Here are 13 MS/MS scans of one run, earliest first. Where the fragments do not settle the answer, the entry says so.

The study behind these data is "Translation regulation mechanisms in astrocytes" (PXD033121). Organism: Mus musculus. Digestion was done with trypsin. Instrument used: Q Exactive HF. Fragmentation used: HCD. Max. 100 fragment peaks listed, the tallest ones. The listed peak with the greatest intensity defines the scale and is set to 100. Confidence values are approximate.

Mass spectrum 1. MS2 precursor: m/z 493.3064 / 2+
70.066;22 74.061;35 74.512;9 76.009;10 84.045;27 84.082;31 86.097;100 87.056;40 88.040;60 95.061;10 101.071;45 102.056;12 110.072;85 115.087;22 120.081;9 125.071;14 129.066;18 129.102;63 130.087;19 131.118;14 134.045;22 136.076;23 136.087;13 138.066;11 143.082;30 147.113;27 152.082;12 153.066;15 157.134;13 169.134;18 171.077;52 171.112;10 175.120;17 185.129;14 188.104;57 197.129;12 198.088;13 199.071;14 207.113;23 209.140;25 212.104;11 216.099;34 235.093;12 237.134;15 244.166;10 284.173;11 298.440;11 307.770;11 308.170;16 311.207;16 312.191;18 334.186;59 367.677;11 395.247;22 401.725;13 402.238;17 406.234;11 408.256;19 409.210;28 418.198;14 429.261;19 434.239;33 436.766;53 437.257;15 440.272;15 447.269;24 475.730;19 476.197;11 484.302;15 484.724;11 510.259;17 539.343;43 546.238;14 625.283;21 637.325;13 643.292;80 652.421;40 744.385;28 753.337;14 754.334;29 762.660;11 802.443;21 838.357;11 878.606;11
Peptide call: (+26)-LGHLVHRK
Conf.: low
Assigned peaks:
| m/z | ion |
|---|---|
| 86.097 | imm(L/I) |
| 110.072 | imm(H) |
| 129.102 | y1-18 |
| 334.186 | b3 |
| 539.343 | y4 |
| 652.421 | y5 |
| 84.082 | imm(K-17) |
| 147.113 | y1 |
| 447.269 | b4 |
| 395.247 | y6(2+) |
| 130.087 | y1-17 |
| 429.261 | b4-18 |
| 169.134 | a2 |
| 308.170 | internal-GHL |
| 484.302 | precursor-18(2+) |
| 440.272 | y3 |
| 197.129 | b2 |

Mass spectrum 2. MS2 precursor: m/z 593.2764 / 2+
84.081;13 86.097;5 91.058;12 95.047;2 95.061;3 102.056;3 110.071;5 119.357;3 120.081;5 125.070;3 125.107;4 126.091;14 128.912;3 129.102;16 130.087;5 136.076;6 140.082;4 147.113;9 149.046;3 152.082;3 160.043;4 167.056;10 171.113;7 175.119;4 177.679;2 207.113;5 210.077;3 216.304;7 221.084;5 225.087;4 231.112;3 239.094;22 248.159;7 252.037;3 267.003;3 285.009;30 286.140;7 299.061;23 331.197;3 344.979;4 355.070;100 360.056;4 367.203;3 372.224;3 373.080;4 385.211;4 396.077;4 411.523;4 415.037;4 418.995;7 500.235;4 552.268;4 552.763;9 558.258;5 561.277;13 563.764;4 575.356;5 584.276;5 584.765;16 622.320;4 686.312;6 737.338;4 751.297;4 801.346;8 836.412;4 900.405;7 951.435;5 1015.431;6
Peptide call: (ac)-KDVDGAYM(ox)TK
Conf.: high
Runners-up: K(ac)DVDGAYM(ox)TK (very low)
Same sequence; the site is what is uncertain.
Molecular formula: C50H80N12O19S; Mass error: -0.1 ppm; Residues the ladder does not order: G5-A6, Y7-M8
Assigned peaks, taking the likeliest candidate:
| m/z | ion |
|---|---|
| 129.102 | y1-18 |
| 584.765 | precursor-17(2+) |
| 561.277 | precursor-64(2+) |
| 84.081 | imm(K-17) |
| 147.113 | y1 |
| 801.346 | y7 |
| 900.405 | y8 |
| 248.159 | y2 |
| 286.140 | b2 |
| 171.113 | b1 |
| 136.076 | imm(Y) |
| 1015.431 | y9 |
| 686.312 | y6 |
| 584.276 | precursor-18(2+) |
| 130.087 | y1-17 |
| 951.435 | y9-64 |
| 558.258 | y4 |
| 500.235 | b4 |
| 836.412 | y8-64 |
| 385.211 | b3 |
| 622.320 | y6-64 |
| 331.197 | y3-64 |
| 367.203 | b3-18 |

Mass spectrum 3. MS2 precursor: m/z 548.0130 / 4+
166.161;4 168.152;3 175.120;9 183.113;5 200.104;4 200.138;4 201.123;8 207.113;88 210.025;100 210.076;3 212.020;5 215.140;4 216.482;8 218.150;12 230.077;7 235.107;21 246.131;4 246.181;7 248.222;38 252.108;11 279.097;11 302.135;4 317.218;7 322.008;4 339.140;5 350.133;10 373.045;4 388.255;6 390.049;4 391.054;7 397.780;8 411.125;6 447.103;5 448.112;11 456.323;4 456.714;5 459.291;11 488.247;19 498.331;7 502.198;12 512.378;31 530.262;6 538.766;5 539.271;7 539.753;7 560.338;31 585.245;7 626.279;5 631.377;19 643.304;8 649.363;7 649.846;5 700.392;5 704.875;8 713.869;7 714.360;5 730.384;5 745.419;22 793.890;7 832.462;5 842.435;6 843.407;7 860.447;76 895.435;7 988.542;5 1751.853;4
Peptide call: HNSYTC(cam)EATHK(fo)TSTSPIVK
Conf.: very low
Runners-up: HNSYTC(cam)EAT(fo)HKTSTSPIVK (very low)
Same sequence; the site is what is uncertain.
Assigned peaks, taking the likeliest candidate:
| m/z | ion |
|---|---|
| 502.198 | b4 |
| 252.108 | b2 |
| 704.875 | y13-18(2+) |
| 713.869 | y13(2+) |
| 649.363 | y12(2+) |
| 246.181 | y2 |
| 793.890 | y14(2+) |
| 585.245 | b5-18 |
| 339.140 | b3 |
| 832.462 | y8 |
| 302.135 | b5(2+) |
| 456.323 | y4 |

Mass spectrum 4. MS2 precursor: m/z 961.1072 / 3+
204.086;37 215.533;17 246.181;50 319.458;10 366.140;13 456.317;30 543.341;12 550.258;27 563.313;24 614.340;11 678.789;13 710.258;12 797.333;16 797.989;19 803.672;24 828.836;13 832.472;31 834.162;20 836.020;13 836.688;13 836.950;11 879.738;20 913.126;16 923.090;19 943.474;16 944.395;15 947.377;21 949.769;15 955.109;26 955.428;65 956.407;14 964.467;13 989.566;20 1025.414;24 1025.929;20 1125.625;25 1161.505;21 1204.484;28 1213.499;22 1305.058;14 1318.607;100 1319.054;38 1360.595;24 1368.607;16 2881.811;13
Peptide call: DEYERHNSYTC(cam)EATHK(fo)TSTSPIVK
Conf.: low
Assigned peaks:
| m/z | ion |
|---|---|
| 955.428 | precursor-17(3+) |
| 246.181 | y2 |
| 832.472 | y8 |
| 456.317 | y4 |
| 1204.484 | b20-18(2+) |
| 955.109 | precursor-18(3+) |
| 1125.625 | y10 |
| 563.313 | y10(2+) |
| 1025.414 | b16(2+) |
| 1213.499 | b20(2+) |
| 947.377 | b15(2+) |
| 944.395 | b7 |
| 543.341 | y5 |

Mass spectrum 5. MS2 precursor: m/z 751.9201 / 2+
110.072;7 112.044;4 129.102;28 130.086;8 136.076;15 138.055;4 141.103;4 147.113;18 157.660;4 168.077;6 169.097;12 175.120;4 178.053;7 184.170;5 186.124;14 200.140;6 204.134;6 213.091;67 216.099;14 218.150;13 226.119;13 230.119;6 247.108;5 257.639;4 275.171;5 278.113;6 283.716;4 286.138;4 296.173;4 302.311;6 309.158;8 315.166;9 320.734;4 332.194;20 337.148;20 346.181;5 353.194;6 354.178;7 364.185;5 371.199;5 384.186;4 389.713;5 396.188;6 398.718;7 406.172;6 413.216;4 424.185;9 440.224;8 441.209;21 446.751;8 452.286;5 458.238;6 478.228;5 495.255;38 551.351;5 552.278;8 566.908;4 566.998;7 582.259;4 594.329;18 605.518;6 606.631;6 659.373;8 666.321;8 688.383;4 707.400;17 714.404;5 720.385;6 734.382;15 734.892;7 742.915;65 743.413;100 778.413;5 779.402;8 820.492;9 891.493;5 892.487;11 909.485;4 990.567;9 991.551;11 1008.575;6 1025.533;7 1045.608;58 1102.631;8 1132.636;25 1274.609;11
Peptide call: QGK(cam)SPQLLVYNAK
Conf.: moderate
Assigned peaks:
| m/z | ion |
|---|---|
| 743.413 | precursor-17(2+) |
| 742.915 | precursor-18(2+) |
| 1045.608 | y9 |
| 495.255 | y4 |
| 129.102 | y1-18 |
| 1132.636 | y10 |
| 441.209 | b4-17 |
| 332.194 | y3 |
| 147.113 | y1 |
| 594.329 | y5 |
| 707.400 | y6 |
| 136.076 | imm(Y) |
| 226.119 | internal-PQ |
| 218.150 | y2 |
| 991.551 | b9-17 |
| 892.487 | b8-17 |
| 315.166 | y3-17 |
| 820.492 | y7 |
| 990.567 | b9-18 |
| 130.086 | y1-17 |
| 659.373 | y11(2+) |
| 779.402 | b7-17 |
| 666.321 | b6-17 |
| 446.751 | b8-17(2+) |
| 440.224 | b4-18 |
| 398.718 | b7(2+) |
| 354.178 | b3-17 |
| 278.113 | internal-YN |
| 353.194 | b3-18 |
| 458.238 | b4 |
| 168.077 | b2-18 |
| 1008.575 | b9 |
| 200.140 | y2-18 |
| 452.286 | internal-PQLL |
| 389.713 | b7-18(2+) |
| 478.228 | y4-17 |
| 778.413 | b7-18 |
| 891.493 | b8-18 |
| 371.199 | b3 |
| 551.351 | internal-PQLLV |

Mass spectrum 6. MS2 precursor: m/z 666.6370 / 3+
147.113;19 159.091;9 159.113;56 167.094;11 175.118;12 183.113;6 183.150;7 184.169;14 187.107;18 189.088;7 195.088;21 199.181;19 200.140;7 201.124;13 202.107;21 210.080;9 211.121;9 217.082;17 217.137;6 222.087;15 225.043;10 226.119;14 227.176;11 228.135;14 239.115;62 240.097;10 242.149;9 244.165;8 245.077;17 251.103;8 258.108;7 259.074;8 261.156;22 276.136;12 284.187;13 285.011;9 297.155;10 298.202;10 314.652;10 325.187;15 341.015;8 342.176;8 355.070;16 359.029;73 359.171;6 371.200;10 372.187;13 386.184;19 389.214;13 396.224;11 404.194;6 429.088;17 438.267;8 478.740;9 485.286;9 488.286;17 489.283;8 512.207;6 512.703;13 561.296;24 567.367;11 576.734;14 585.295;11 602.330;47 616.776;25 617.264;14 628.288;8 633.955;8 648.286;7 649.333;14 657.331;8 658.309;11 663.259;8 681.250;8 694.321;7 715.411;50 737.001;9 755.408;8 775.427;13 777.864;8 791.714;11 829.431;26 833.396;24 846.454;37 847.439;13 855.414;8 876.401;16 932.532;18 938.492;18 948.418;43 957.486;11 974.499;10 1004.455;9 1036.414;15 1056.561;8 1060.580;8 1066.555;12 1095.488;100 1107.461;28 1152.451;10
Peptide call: MSM(ox)K(cm)EVDEQMLNVQNK
Conf.: low
Runners-up: M(ox)SMK(cm)EVDEQMLNVQNK (very low)
Same sequence; the site is what is uncertain.
Assigned peaks, taking the likeliest candidate:
| m/z | ion |
|---|---|
| 715.411 | y6 |
| 602.330 | y5 |
| 846.454 | y7 |
| 829.431 | y7-17 |
| 261.156 | y2 |
| 147.113 | y1 |
| 488.286 | y4 |
| 617.264 | b5-64 |
| 576.734 | b9(2+) |
| 389.214 | y3 |
| 512.703 | b8(2+) |
| 372.187 | y3-17 |
| 585.295 | y5-17 |
| 957.486 | y8-17 |
| 1152.451 | b9 |
| 974.499 | y8 |
| 663.259 | b5-18 |
| 681.250 | b5 |
| 342.176 | internal-NVQ |

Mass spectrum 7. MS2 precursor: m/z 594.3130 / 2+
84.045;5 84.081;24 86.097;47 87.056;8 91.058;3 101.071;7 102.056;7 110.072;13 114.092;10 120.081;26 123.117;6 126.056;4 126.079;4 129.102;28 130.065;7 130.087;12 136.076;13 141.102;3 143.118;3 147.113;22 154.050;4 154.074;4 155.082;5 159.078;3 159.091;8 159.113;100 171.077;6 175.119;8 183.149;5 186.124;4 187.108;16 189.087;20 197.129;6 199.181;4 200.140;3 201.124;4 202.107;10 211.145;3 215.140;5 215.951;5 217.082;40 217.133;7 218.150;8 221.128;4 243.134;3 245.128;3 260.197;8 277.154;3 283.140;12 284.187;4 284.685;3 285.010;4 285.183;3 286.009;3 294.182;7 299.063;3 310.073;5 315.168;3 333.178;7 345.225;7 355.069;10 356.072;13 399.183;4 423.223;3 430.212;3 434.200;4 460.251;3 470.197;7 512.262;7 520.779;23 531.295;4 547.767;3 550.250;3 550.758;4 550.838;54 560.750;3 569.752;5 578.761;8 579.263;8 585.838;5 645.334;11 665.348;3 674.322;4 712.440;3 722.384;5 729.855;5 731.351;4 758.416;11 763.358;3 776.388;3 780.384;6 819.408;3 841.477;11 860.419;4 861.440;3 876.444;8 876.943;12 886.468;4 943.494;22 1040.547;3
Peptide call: FPGQLNAD(cam)LR
Conf.: low
Assigned peaks:
| m/z | ion |
|---|---|
| 86.097 | imm(L/I) |
| 120.081 | imm(F) |
| 520.779 | y9(2+) |
| 943.494 | y8 |
| 758.416 | y6 |
| 645.334 | y5 |
| 175.119 | y1 |
| 87.056 | imm(N) |
| 101.071 | imm(Q) |
| 512.262 | y9-17(2+) |
| 217.133 | a2 |
| 84.045 | imm(Q-17) |
| 886.468 | y7 |
| 460.251 | y3 |
| 430.212 | b4 |
| 245.128 | b2 |
| 1040.547 | y9 |

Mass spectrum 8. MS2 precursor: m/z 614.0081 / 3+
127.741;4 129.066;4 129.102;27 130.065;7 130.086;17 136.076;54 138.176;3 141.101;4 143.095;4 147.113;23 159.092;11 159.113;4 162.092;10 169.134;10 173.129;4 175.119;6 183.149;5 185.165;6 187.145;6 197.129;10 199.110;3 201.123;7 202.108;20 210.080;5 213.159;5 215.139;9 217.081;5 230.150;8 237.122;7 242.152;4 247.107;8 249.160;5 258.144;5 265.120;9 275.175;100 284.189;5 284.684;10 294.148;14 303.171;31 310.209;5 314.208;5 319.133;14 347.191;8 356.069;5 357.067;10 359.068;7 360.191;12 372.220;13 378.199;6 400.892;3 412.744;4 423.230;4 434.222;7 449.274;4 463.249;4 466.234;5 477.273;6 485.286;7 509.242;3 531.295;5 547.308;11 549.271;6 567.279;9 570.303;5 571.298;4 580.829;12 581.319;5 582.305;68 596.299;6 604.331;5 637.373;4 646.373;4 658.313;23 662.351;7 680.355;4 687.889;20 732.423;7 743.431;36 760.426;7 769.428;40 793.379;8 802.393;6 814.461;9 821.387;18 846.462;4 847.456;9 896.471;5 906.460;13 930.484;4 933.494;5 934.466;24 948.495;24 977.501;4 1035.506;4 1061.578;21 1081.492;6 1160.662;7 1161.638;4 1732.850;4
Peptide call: (+26)-YLYTLVITDKEKAEK
Conf.: moderate
Assigned peaks:
| m/z | ion |
|---|---|
| 275.175 | a2 |
| 136.076 | imm(Y) |
| 769.428 | y13(2+) |
| 303.171 | b2 |
| 129.102 | y1-18 |
| 948.495 | y8 |
| 147.113 | y1 |
| 1061.578 | y9 |
| 687.889 | y12(2+) |
| 130.086 | y1-17 |
| 360.191 | internal-LYT-18 |
| 580.829 | y10(2+) |
| 162.092 | a1 |
| 197.129 | internal-TL-18 |
| 215.139 | internal-TL |
| 847.456 | y7 |
| 265.120 | internal-YT |
| 567.279 | b4 |
| 247.107 | internal-YT-18 |
| 347.191 | y3 |
| 760.426 | y13-18(2+) |
| 237.122 | internal-YT-28 |
| 1160.662 | y10 |
| 732.423 | y6 |
| 662.351 | b5-18 |
| 185.165 | internal-LV-28 |
| 187.145 | internal-TL-28 |
| 477.273 | internal-YTLV |
| 549.271 | b4-18 |
| 378.199 | internal-LYT |
| 531.295 | y9(2+) |
| 314.208 | internal-TLV |
| 213.159 | internal-LV |
| 604.331 | y5 |
| 258.144 | y2-18 |
| 466.234 | b3 |
| 217.081 | internal-TD |
| 680.355 | b5 |
| 930.484 | y8-18 |
| 637.373 | y11(2+) |

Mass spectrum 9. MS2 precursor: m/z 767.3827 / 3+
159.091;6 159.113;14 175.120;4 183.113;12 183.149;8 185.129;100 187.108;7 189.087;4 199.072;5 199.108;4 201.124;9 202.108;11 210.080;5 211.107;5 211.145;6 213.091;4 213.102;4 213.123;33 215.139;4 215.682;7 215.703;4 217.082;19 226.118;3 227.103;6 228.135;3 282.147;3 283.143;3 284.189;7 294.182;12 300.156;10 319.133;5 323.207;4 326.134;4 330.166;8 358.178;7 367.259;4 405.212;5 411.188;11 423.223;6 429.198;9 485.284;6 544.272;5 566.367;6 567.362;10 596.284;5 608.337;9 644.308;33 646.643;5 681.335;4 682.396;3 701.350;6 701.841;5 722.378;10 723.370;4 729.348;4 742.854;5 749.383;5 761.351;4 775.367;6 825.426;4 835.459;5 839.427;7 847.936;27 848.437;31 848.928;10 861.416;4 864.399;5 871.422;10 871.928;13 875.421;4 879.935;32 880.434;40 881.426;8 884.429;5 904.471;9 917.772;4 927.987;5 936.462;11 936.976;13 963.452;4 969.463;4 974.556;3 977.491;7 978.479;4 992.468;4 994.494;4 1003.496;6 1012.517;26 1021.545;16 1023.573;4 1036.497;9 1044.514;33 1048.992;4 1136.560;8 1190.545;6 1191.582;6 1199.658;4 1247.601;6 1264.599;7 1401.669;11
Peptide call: (+26)-SVSELPIM(ox)HQDWLNGKEFK
Conf.: moderate
Assigned peaks:
| m/z | ion |
|---|---|
| 185.129 | a2 |
| 880.434 | y14(2+) M+1 |
| 213.123 | b2 |
| 1044.514 | y17(2+) |
| 879.935 | y14(2+) |
| 848.437 | y14-64(2+) M+1 |
| 847.936 | y14-64(2+) |
| 1012.517 | y17-64(2+) |
| 1021.545 | y8 |
| 871.928 | y14-17(2+) M+1 |
| 294.182 | y2 |
| 411.188 | b4-18 |
| 1401.669 | y11 |
| 936.462 | y15(2+) |
| 722.378 | y6 |
| 871.422 | y14-17(2+) |
| 300.156 | b3 |
| 1036.497 | b9 |
| 608.337 | y5 |
| 429.198 | b4 |
| 904.471 | y15-64(2+) |
| 1136.560 | y9 |
| 330.166 | internal-SEL |
| 358.178 | internal-PIM(ox) |
| 701.350 | y11(2+) |
| 423.223 | y3 |
| 159.091 | imm(W) |
| 1247.601 | y10-17 |
| 835.459 | y7 |
| 405.212 | y3-18 |
| 875.421 | b15(2+) |
| 992.468 | y16-17(2+) |
| 282.147 | b3-18 |

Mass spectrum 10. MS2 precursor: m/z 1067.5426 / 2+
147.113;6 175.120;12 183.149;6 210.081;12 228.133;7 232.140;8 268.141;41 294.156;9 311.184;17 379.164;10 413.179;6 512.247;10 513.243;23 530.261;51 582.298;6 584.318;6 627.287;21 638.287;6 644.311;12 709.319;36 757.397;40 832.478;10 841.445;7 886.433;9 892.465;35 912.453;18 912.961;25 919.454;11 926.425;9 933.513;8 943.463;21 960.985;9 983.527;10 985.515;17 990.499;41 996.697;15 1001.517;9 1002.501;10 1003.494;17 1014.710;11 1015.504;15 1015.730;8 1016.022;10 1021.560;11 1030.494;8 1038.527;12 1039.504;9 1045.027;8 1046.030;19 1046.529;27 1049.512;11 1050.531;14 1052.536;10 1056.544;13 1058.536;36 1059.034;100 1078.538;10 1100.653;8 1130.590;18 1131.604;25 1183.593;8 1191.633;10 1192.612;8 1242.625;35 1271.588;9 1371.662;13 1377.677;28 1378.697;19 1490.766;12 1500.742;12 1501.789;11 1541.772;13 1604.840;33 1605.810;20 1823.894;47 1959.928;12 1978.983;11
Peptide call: (+26)-QRPGQGLEWIGEINPSNGR
Conf.: moderate
Assigned peaks:
| m/z | ion |
|---|---|
| 1059.034 | precursor-17(2+) |
| 530.261 | y5 |
| 1823.894 | y17 |
| 990.499 | y18(2+) |
| 757.397 | y7 |
| 1058.536 | precursor-18(2+) |
| 1242.625 | y11 |
| 892.465 | b8 |
| 1604.840 | b14 |
| 1377.677 | b12 |
| 912.961 | y17(2+) M+1 |
| 513.243 | y5-17 |
| 943.463 | y9 |
| 627.287 | y6-17 |
| 912.453 | y17(2+) |
| 311.184 | b2 |
| 1056.544 | y10 |
| 1371.662 | y12 |
| 1541.772 | y14 |
| 1490.766 | b13 |
| 1038.527 | y10-18 |
| 644.311 | y6 |
| 175.120 | y1 |
| 1959.928 | b18 |
| 1078.538 | b9 |
| 1191.633 | b10 |
| 926.425 | y9-17 |
| 294.156 | b2-17 |
| 1039.504 | y10-17 |
| 886.433 | y8 |
| 232.140 | y2 |
| 228.133 | internal-IN |
| 413.179 | internal-NPSN |

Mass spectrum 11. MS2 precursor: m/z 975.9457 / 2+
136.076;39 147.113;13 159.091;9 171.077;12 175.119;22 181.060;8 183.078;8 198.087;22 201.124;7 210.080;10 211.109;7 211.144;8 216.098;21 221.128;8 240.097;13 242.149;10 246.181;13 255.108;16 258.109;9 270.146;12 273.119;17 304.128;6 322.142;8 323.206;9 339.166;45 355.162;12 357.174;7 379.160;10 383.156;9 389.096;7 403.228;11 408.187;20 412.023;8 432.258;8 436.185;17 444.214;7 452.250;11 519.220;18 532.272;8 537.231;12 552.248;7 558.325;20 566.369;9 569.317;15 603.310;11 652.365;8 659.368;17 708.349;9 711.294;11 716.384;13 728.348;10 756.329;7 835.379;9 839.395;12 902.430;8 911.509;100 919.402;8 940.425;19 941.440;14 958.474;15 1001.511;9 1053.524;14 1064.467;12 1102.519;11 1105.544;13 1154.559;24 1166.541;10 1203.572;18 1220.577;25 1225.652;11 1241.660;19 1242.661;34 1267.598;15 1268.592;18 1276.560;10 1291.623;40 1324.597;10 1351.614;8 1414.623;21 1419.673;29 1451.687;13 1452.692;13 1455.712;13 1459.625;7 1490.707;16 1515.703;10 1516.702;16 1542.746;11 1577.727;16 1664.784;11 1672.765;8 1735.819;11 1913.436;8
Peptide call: (cam)-ASGYTFTTYWM(ox)HWVK
Conf.: low
Runners-up: (cam)-ASGYTFTTYW(ox)MHWVK (very low)
Same sequence; the site is what is uncertain.
Assigned peaks, taking the likeliest candidate:
| m/z | ion |
|---|---|
| 136.076 | imm(Y) |
| 198.087 | b2-18 |
| 216.098 | b2 |
| 408.187 | a4 |
| 519.220 | b5-18 |
| 1268.592 | y9 M+1 |
| 436.185 | b4 |
| 273.119 | b3 |
| 1516.702 | y11 M+1 |
| 255.108 | b3-18 |
| 569.317 | y4 |
| 1267.598 | y9 |
| 246.181 | y2 |
| 147.113 | y1 |
| 537.231 | b5 |
| 1735.819 | y13 |
| 1515.703 | y11 |
| 1166.541 | y8 |
| 159.091 | imm(W) |
| 902.430 | y6 |
| 432.258 | y3 |
| 322.142 | internal-GYT |
| 552.248 | internal-TTYW |
| 304.128 | internal-GYT-18 |

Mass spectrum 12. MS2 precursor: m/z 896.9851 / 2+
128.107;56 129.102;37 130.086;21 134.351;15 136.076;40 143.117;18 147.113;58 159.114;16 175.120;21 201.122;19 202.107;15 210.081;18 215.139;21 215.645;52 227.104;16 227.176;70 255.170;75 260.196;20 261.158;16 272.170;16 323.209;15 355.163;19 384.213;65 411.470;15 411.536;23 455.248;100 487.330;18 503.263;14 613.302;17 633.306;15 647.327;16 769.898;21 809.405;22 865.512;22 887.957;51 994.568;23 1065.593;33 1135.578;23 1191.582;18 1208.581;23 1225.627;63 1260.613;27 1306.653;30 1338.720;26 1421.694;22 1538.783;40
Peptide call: (ac)-LVEALC(cam)AEHQINLIK
Conf.: moderate
Assigned peaks:
| m/z | ion |
|---|---|
| 455.248 | b4 |
| 255.170 | b2 |
| 227.176 | a2 |
| 384.213 | b3 |
| 1225.627 | y10 |
| 147.113 | y1 |
| 128.107 | a1 |
| 1538.783 | y13 |
| 129.102 | y1-18 |
| 1065.593 | y9 |
| 1306.653 | b11 |
| 1338.720 | y11 |
| 994.568 | y8 |
| 865.512 | y7 |
| 130.086 | y1-17 |
| 769.898 | y13(2+) |
| 260.196 | y2 |
| 487.330 | y4 |

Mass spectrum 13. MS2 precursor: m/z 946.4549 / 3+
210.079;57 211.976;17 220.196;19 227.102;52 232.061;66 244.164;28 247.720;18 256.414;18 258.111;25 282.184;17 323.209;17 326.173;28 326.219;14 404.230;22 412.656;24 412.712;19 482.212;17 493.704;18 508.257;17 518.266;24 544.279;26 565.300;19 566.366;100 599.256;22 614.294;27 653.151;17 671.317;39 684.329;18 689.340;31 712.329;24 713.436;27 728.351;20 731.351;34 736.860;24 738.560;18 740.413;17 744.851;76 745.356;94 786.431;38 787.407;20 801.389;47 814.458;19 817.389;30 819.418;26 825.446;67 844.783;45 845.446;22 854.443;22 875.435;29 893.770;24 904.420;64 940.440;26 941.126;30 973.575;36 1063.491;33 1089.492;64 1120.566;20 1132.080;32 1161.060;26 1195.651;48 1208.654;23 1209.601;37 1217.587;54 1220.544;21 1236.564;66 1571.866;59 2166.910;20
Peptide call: (ac)-SGAFGHLFRPDNFIFGQSGAGNNWAK
Conf.: moderate
Assigned peaks:
| m/z | ion |
|---|---|
| 745.356 | b13(2+) M+1 |
| 744.851 | b13(2+) |
| 1236.564 | y12 |
| 1089.492 | y11 |
| 904.420 | y9 |
| 1217.587 | b23(2+) |
| 801.389 | b14(2+) |
| 671.317 | b12(2+) |
| 1209.601 | b11-18 |
| 1063.491 | y19(2+) |
| 689.340 | y6 |
| 817.389 | y8 |
| 614.294 | b11(2+) |
| 940.440 | precursor-18(3+) |
| 258.111 | b3 |
| 712.329 | b7 |
| 518.266 | y4 |
| 599.256 | b6 |
| 404.230 | y3 |
| 508.257 | b9(2+) |